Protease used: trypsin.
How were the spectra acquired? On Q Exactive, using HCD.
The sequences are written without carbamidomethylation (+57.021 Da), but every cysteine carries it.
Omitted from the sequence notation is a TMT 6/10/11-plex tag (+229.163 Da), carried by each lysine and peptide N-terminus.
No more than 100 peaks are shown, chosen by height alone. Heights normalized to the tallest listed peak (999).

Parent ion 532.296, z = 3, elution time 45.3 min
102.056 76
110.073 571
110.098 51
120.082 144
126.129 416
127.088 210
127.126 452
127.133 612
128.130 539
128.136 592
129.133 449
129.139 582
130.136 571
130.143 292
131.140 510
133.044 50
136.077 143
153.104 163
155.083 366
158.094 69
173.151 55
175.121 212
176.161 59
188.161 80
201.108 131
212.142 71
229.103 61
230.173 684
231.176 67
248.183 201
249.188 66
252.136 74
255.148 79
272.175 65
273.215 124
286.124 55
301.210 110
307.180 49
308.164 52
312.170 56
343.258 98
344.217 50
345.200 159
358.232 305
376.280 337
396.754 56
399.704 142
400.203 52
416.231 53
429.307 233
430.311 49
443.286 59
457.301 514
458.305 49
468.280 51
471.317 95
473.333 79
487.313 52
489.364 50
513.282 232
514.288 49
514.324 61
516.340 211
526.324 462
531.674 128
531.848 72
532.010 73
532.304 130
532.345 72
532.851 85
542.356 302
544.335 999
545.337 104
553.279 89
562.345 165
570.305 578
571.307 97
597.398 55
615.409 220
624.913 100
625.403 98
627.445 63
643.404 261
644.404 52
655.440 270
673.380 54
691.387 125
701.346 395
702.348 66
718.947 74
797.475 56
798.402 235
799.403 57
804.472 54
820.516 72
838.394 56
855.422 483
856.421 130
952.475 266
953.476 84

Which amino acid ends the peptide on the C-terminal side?
Arginine, i.e. R.

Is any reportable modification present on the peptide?
No, there is none to report.

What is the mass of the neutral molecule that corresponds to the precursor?
1593.866 Da, i.e. (m/z − 1.00728) × 3.

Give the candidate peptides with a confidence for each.
AGVSVPGPMGPSGPR
Estimated probability: 99%

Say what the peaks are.
y1+ at 175.121 | y2+ at 272.175 | y4+ at 416.231 | y5+ at 513.282 | y6+ at 570.305 | y7+ at 701.346 | y8+ at 798.402 | y8++ at 399.704 | y9+ at 855.422 | y10+ at 952.475 | b1+ at 301.210 | b2+ at 358.232 | b3+ at 457.301 | b4+ at 544.335 | b5+ at 643.404 | b7+ at 797.475 | y1-NH3+ at 158.094 | y2-NH3+ at 255.148 | y3-NH3+ at 312.170 | y6-NH3+ at 553.279 | y9-NH3+ at 838.394 | b4-H2O+ at 526.324 | a1+ at 273.215 | a3+ at 429.307 | a4+ at 516.340 | a5+ at 615.409 | internal PG-CO at 127.088 | internal PG at 155.083 | internal PM-CO at 201.108 | internal PM at 229.103 | internal PGP at 252.136 | internal GPM at 286.124 | intact tag at 230.173 | tag reporter at 126.129 | tag reporter at 127.126 | tag reporter at 127.133 | tag reporter at 128.130 | tag reporter at 128.136 | tag reporter at 129.133 | tag reporter at 129.139 | tag reporter at 130.136 | tag reporter at 130.143 | tag reporter at 131.140 | intact tag isotope at 231.176 | y8++ isotope at 400.203 | a3+ isotope at 430.311 | b3+ isotope at 458.305 | y5+ isotope at 514.288 | b4+ isotope at 545.337 | y6+ isotope at 571.307 | b5+ isotope at 644.404 | y7+ isotope at 702.348 | y8+ isotope at 799.403 | y9+ isotope at 856.421 | y10+ isotope at 953.476

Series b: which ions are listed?
b1, b2, b3, b4, b5 and b7.

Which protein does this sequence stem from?
Collagen alpha-1(I) chain (Col1a1, P11087, Mus musculus), residues 162 to 176; it is shared, with other genes numbering 1.

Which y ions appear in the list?
y1, y2, y4, y5, y6, y7, y8, y9 and y10.